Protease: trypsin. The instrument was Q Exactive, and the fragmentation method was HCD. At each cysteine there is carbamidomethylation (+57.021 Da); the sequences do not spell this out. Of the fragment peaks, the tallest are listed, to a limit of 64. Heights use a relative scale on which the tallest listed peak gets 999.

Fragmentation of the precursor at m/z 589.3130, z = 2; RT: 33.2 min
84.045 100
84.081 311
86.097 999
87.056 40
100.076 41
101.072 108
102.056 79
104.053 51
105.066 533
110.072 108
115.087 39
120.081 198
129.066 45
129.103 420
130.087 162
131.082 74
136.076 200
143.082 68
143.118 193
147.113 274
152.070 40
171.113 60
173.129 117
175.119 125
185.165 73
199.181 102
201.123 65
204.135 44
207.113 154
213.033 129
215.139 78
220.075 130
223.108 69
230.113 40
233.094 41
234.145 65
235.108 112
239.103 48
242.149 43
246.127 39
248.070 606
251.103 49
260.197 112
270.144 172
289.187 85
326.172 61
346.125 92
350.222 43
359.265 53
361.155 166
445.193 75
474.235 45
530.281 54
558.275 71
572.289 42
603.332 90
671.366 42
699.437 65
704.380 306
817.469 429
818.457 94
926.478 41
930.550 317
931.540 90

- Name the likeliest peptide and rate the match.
  SCIITEDVLK 99%

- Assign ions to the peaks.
  - 147.113: y1
- 260.197: y2
- 359.265: y3
- 603.332: y5
- 704.380: y6
- 817.469: y7
- 930.550: y8
- 248.070: b2
- 361.155: b3
- 474.235: b4
- 129.103: y1-H2O
- 130.087: y1-NH3
- 220.075: a2
- 215.139: int IT
- 346.125: int TED
- 445.193: int TEDV
- 84.045: immonium E-H2O
- 84.081: immonium K-NH3
- 86.097: immonium L/I
- 102.056: immonium E

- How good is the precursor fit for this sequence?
  Calculation gives m/z 589.3103, hence an error of +4.6 ppm.

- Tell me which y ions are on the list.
  y1, y2, y3, y5, y6, y7 and y8.

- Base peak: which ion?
  It is immonium L/I at m/z 86.097: the immonium ion of leucine or isoleucine.